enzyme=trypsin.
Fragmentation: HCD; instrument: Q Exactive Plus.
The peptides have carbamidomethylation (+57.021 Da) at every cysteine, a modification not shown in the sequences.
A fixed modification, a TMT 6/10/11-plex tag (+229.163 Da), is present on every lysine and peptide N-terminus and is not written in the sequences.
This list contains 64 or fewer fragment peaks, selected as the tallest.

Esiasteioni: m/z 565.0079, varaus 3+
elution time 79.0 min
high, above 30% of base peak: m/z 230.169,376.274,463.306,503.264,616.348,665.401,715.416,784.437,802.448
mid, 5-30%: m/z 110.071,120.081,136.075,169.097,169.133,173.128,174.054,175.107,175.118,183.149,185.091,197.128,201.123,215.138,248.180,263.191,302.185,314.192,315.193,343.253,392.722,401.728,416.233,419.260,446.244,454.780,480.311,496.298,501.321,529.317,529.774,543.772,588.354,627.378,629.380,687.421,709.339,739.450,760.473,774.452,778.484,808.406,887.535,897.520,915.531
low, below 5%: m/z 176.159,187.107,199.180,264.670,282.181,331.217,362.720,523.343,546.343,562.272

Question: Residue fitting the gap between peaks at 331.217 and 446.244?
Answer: The step is 115.027; aspartate (D) has residue mass 115.027 and matches it.

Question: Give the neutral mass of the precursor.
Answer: Neutral mass = 3 × (m/z − 1.00728) = 1692.002 Da.

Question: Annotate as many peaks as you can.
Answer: y1 (376.27) | y2 (463.31) | y4 (665.40) | y5 (778.48) | b1 (331.22) | b2 (446.24) | b3 (503.26) | b4 (616.35) | b5 (715.42) | b6 (802.45) | b7 (915.53) | y3-H2O (546.34) | y5-H2O (760.47) | b6-H2O (784.44) | b7-H2O (897.52) | a4 (588.35) | a5 (687.42) | a6 (774.45) | a7 (887.54) | internal VS-H2O (169.10) | internal SL-CO (173.13) | internal VS (187.11) | internal LT-H2O (197.13) | internal SL (201.12) | internal LT (215.14) | intact tag (230.17)

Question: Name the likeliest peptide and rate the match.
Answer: TDGLVSLLTTSK
Est. probability: 99%
Alternatives: n/a

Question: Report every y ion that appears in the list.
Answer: y1, y2, y4 and y5.